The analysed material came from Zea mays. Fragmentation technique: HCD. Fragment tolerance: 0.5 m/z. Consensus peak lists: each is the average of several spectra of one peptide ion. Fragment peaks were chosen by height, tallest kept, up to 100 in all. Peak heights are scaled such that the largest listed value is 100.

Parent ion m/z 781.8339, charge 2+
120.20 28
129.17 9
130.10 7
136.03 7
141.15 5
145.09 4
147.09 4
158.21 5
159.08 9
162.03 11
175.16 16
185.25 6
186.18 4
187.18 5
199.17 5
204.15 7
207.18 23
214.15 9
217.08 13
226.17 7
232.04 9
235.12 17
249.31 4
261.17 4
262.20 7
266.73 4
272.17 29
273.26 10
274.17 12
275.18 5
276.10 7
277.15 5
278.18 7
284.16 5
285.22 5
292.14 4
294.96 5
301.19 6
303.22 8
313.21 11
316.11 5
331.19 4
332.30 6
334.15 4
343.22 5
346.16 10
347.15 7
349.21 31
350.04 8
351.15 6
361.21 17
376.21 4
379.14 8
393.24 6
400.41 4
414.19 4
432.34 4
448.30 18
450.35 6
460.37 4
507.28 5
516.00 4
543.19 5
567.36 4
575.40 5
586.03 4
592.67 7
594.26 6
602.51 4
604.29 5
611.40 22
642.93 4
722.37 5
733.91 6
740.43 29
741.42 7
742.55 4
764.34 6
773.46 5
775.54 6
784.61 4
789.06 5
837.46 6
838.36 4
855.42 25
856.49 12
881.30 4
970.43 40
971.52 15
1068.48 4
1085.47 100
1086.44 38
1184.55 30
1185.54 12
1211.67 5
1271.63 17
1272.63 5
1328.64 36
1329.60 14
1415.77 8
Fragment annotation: 175.16 (y1) | 262.20 (y2) | 349.21 (y3) | 448.30 (y4) | 611.40 (y5) | 740.43 (y6) | 855.42 (y7) | 970.43 (y8) | 1085.47 (y9) | 1184.55 (y10) | 1271.63 (y11) | 1328.64 (y12) | 1415.77 (y13) | 235.12 (b2) | 292.14 (b3) | 379.14 (b4) | 158.21 (y1-NH3) | 331.19 (y3-H2O) | 332.30 (y3-NH3) | 594.26 (y5-NH3) | 722.37 (y6-H2O) | 837.46 (y7-H2O) | 1068.48 (y9-NH3) | 217.08 (b2-H2O) | 274.17 (b3-H2O) | 361.21 (b4-H2O) | 460.37 (b5-H2O) | 575.40 (b6-H2O) | 207.18 (a2) | 450.35 (a5) | 136.03 (imm. Y) | 350.04 (y3 iso1) | 741.42 (y6 iso1) | 856.49 (y7 iso1) | 971.52 (y8 iso1) | 1086.44 (y9 iso1) | 1185.54 (y10 iso1) | 1272.63 (y11 iso1) | 1329.60 (y12 iso1)
Sequences that fit:
#1 FSGSVDDDEYVSSR (confident)
Elemental formula: C65H95N17O28
Theoretical neutral mass: 1561.6532 Da
Explained intensity: 62%
Cleavages seen: 13 of 13
Order not fixed by the main ion series: none